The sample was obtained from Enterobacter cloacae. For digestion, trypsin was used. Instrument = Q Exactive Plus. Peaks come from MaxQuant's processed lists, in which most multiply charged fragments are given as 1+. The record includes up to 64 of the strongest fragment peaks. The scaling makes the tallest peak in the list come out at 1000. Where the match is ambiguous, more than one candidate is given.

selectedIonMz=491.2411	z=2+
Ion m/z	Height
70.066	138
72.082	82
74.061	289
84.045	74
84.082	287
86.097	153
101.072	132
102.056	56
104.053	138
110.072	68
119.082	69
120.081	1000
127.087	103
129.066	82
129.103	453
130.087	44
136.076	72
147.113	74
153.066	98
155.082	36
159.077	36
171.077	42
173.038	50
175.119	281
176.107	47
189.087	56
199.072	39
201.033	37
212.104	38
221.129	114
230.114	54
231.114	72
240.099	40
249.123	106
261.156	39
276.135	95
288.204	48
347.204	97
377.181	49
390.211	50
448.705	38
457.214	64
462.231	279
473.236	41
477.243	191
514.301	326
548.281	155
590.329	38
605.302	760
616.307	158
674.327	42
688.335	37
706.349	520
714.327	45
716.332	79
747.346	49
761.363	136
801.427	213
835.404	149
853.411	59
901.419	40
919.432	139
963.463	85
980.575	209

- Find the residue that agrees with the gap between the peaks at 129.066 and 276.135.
  Measured gap 147.069 versus residue mass 147.068: a match to phenylalanine (F).

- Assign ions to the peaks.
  {"175.119": "y1", "390.211": "y3", "477.243": "y4", "548.281": "y5", "605.302": "y6", "706.349": "y7", "853.411": "y8", "129.066": "b2", "276.135": "b3", "377.181": "b4", "688.335": "y7-H2O", "835.404": "y8-H2O", "101.072": "a2", "159.077": "TG internal", "212.104": "TGA-H2O internal", "221.129": "FT-CO internal", "230.114": "TGA internal", "231.114": "FT-H2O internal", "249.123": "FT internal", "74.061": "Imm-T", "84.045": "Imm-Q-NH3", "120.081": "Imm-F"}

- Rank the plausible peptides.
  GAFTGASSQR (confidence 0.99)

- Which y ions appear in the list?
  y1, y3, y4, y5, y6, y7 and y8.